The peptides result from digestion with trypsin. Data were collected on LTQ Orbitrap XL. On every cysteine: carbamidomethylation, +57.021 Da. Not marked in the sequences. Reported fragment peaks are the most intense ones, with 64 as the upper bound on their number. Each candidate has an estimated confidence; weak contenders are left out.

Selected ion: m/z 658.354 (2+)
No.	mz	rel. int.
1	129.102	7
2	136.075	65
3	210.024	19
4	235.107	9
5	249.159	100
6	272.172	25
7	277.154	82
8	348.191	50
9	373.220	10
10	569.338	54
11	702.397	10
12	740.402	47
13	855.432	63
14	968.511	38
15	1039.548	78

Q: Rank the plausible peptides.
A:
- IYALDGNPVTPR, secure

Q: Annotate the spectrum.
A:
* 136.075 = imm. Y
* 235.107 = internal-YA
* 249.159 = a2
* 272.172 = y2
* 277.154 = b2
* 348.191 = b3
* 373.220 = y3
* 569.338 = y5
* 740.402 = y7
* 855.432 = y8
* 968.511 = y9
* 1039.548 = y10

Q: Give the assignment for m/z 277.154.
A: Ion: b2. m/z: 277.154. Corresponds to the first 2 residues (IY), charge 1+.

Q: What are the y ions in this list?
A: y2, y3, y5, y7, y8, y9 and y10.

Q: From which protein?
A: Multicopper oxidase (cumA, Q88P19), residues 255 to 266.